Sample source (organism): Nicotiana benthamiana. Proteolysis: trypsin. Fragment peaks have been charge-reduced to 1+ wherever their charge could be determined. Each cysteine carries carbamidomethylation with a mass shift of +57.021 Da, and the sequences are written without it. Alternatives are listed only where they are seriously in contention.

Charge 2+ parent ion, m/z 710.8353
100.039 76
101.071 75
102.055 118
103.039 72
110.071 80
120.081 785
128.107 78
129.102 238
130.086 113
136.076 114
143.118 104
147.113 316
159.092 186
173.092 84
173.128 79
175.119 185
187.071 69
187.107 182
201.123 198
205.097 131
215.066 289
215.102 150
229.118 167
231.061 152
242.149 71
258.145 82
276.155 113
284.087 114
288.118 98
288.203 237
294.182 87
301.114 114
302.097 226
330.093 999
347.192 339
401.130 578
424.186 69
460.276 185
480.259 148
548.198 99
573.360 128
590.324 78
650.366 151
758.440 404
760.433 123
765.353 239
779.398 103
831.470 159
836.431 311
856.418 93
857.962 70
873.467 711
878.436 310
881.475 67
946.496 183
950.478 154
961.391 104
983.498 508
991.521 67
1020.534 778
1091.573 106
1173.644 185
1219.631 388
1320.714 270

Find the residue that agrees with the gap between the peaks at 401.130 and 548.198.
Measured gap 147.068 versus residue mass 147.068: a match to phenylalanine (F).

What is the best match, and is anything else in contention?
[+42.0106]-GDDAFDGQLLAEK
Reliability: 0.99

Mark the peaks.
147.113 -> y1, 276.155 -> y2, 347.192 -> y3, 460.276 -> y4, 573.360 -> y5, 758.440 -> y7, 873.467 -> y8, 1020.534 -> y9, 1091.573 -> y10, 100.039 -> b1, 215.066 -> b2, 330.093 -> b3, 401.130 -> b4, 548.198 -> b5, 961.391 -> b9, 129.102 -> y1-18, 130.086 -> y1-17, 258.145 -> y2-18, 187.071 -> a2, 302.097 -> a3, 231.061 -> internal DD, 242.149 -> internal QL, 301.114 -> internal DGQ, 101.071 -> imm. Q, 102.055 -> imm. E, 120.081 -> imm. F

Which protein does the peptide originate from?
Regulation of nuclear pre-mRNA domain-containing protein 1B-like (LOC104221739, A0A1U7W930, Nicotiana sylvestris), residues 2 to 14; it is shared, with other genes numbering 2.

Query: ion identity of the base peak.
That's b3 at m/z 330.093, in other words the first 3 residues (GDD), charge 1+.

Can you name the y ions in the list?
y1, y2, y3, y4, y5, y7, y8, y9 and y10.

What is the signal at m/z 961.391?
m/z 961.391 represents b9, namely the first 9 residues (GDDAFDGQL), charge 1+.